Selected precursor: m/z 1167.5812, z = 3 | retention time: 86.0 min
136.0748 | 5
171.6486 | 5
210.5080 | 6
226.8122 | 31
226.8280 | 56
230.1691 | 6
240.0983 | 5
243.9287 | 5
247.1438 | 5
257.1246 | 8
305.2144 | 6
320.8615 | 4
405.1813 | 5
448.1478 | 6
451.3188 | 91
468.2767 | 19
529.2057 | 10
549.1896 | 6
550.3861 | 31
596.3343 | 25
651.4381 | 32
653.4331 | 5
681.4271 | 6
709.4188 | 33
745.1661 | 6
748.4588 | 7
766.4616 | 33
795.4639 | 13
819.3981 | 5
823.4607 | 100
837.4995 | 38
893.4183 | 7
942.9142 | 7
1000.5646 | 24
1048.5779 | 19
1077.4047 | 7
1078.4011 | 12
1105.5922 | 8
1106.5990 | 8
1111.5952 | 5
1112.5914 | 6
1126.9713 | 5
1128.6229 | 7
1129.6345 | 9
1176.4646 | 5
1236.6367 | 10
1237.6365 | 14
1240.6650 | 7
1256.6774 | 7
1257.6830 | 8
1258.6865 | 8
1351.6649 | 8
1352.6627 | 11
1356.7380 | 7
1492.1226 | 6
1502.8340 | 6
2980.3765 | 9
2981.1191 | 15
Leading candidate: (+304.21)-YQLNPQGMDTSNMDVFVQQYADTVK(+304.21) (prob. 99%)
Mods: a TMTpro tag on the N-terminus and a TMTpro tag on K25; Chemical formula: C141[13C]14H240N34[15N]4O49S2; Error: -0.9 ppm; Bond coverage: 16 of 24; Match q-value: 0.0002; Residues the ladder does not order: P5-Q6, T10-V17
Peak assignments: {"451.32": "y1", "550.39": "y2", "651.44": "y3", "766.46": "y4", "837.50": "y5", "1000.56": "y6", "1128.62": "y7", "1256.68": "y8", "468.28": "b1", "596.33": "b2", "709.42": "b3", "823.46": "b4", "1048.58": "b6", "1105.59": "b7", "1236.64": "b8", "1351.66": "b9", "748.46": "y4-H2O", "1111.60": "y7-NH3", "681.43": "a3", "795.46": "a4", "247.14": "VF internal", "257.12": "QQ internal", "448.15": "SNMD internal", "529.21": "PQGMD internal", "136.07": "Y immonium", "305.21": "intact tag", "1106.60": "b7 isotope", "1112.59": "y7-NH3 isotope", "1129.63": "y7 isotope", "1237.64": "b8 isotope", "1257.68": "y8 isotope", "1258.69": "y8 2nd isotope", "1352.66": "b9 isotope"}

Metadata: Digest: trypsin. Instrument of acquisition: Orbitrap Fusion Lumos.